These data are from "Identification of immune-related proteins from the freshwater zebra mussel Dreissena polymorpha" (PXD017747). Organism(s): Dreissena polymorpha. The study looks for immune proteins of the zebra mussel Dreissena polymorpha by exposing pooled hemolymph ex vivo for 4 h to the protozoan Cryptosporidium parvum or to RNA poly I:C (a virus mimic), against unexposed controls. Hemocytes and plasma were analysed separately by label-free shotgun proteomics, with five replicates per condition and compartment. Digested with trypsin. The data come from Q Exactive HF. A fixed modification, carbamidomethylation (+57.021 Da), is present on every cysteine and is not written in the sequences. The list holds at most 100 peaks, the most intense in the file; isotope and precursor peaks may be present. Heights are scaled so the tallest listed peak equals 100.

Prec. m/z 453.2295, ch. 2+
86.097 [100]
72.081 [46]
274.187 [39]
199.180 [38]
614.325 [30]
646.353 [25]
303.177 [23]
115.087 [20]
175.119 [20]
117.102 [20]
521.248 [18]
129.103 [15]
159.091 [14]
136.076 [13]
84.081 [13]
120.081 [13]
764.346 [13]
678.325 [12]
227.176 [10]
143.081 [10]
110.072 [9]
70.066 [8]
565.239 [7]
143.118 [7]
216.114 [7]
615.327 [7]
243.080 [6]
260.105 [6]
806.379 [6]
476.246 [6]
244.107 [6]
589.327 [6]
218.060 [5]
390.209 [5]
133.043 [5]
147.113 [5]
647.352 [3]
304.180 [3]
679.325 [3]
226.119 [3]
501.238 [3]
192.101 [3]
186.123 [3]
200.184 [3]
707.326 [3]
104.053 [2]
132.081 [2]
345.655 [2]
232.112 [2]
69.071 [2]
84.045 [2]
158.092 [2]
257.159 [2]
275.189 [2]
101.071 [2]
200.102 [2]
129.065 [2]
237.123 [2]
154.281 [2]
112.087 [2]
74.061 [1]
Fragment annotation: 175.119 y1, 274.187 y2, 476.246 y4, 589.327 y5, 646.353 y6, 806.379 y7, 260.105 b2, 158.092 y1-NH3, 257.159 y2-NH3, 232.112 a2, 218.060 internal CG, 72.081 imm(V), 86.097 imm(L/I), 112.087 imm(R-NH3), 133.043 imm(C(cam)), 275.189 y2 iso1, 647.352 y6 iso1
Candidate sequences:
1) VCGLSDVR - firm
Precursor mass error: +0.9 ppm | Explained intensity: 43%